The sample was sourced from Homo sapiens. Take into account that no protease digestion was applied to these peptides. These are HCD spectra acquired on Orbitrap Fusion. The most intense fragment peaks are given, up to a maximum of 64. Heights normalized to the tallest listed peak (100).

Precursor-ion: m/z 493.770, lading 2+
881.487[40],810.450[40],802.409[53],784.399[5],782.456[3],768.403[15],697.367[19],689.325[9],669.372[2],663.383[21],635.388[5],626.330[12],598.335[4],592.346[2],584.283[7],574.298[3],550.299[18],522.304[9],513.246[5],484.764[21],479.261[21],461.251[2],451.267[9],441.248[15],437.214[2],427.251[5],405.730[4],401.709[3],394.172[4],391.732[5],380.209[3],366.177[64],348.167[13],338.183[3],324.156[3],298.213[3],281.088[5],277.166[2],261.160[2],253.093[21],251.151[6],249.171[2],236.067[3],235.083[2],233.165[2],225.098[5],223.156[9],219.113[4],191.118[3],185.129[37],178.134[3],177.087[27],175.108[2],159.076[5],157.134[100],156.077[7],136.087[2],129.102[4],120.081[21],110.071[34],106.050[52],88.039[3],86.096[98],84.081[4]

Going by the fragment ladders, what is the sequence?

Neutral precursor mass: 985.525 Da, from m/z 493.770 at charge 2+.

Beginning at water plus a proton (19.018), read the y ions from the C-terminus:
y1 106.050: +87.032 = S
y2 177.087: +71.037 = A
y3 324.156: +147.069 = F
y5 574.298: +250.142 = a gap that could be H + L/I
y6 689.325: +115.027 = D
y7 802.409: +113.084 = L/I
Interval from the last y ion to the full peptide (MH+): 184.12 = a gap that could be A + L/I

b series, N-terminal end first, starting from the mass of a proton (1.007):
b2 185.129: +184.122 = a gap that could be A + L/I
b3 298.213: +113.084 = L/I
b5 550.299: +252.086 = a gap that could be D + H
b6 663.383: +113.084 = L/I
b7 810.450: +147.067 = F
b8 881.487: +71.037 = A
The gap from the last b ion to the whole peptide (MH+, less water) is 87.04, which corresponds to S

Between the cleavages of b 550.299 and y 574.298, by the precursor mass: 137.06 = H

That gives <gap 184.122>LDHLFAS; these steps do not settle the rest. L = Leu or Ile.

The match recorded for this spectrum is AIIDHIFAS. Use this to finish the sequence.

The gap of 184.122 is AI, calculated 184.121.
Calculated mass 985.523 Da; observed 985.525 Da.

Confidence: 0.99
Annotated peaks: 86.096 -> Imm-L/I; 88.039 -> y1-H2O; 106.050 -> y1; 110.071 -> Imm-H; 120.081 -> Imm-F; 157.134 -> a2; 159.076 -> y2-H2O; 177.087 -> y2; 185.129 -> b2; 191.118 -> internal FA-CO; 219.113 -> internal FA; 223.156 -> internal HI-CO; 225.098 -> internal DH-CO; 233.165 -> internal IF-CO; 251.151 -> internal HI; 253.093 -> internal DH; 261.160 -> internal IF; 298.213 -> b3; 324.156 -> y3; 366.177 -> internal IDH; 401.709 -> y7²⁺; 405.730 -> b7²⁺; 441.248 -> b8²⁺; 479.261 -> internal IIDH; 484.764 -> parent-H2O²⁺; 513.246 -> internal DHIF; 522.304 -> a5; 550.299 -> b5; 574.298 -> y5; 635.388 -> a6; 663.383 -> b6; 689.325 -> y6; 782.456 -> a7; 784.399 -> y7-H2O; 802.409 -> y7; 810.450 -> b7; 881.487 -> b8